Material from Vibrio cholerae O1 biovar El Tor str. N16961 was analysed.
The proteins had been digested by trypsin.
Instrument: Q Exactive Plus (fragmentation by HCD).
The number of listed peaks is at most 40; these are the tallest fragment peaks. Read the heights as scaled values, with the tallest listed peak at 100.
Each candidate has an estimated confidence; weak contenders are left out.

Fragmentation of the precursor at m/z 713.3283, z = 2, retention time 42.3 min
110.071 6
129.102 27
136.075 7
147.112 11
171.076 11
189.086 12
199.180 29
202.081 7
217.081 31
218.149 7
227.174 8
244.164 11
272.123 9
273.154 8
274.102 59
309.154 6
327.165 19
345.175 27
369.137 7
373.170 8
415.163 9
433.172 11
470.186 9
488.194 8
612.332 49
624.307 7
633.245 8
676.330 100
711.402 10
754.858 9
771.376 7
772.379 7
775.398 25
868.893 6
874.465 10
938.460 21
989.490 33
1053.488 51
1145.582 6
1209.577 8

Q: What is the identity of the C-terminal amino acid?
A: It is lysine (K).

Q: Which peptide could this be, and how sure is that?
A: TDGVDYVPM[+15.9949]STPK
Probability: 0.99

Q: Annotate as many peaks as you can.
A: 129.102 is y1-H2O, 136.075 is Imm-Y, 147.112 is y1, 189.086 is a2, 217.081 is b2, 244.164 is y2, 272.123 is int DGV, 274.102 is b3, 345.175 is a4, 373.170 is b4, 433.172 is int PM[+15.9949]ST, 470.186 is b5-H2O, 488.194 is b5, 612.332 is y6-CH4SO, 633.245 is b6-H2O, 676.330 is y6, 711.402 is y7-CH4SO, 775.398 is y7, 874.465 is y8-CH4SO, 938.460 is y8, 989.490 is y9-CH4SO, 1053.488 is y9, 1145.582 is y11-CH4SO, 1209.577 is y11

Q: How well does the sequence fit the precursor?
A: The m/z calculates to 713.3319, so the error is -5.1 ppm.

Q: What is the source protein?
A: Carbon starvation protein A, putative (VC_0687, Q9KU42), residues 40 to 52.

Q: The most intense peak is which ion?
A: The signal at m/z 676.330 corresponds to y6, namely the last 6 residues (PMSTPK), charge 1+.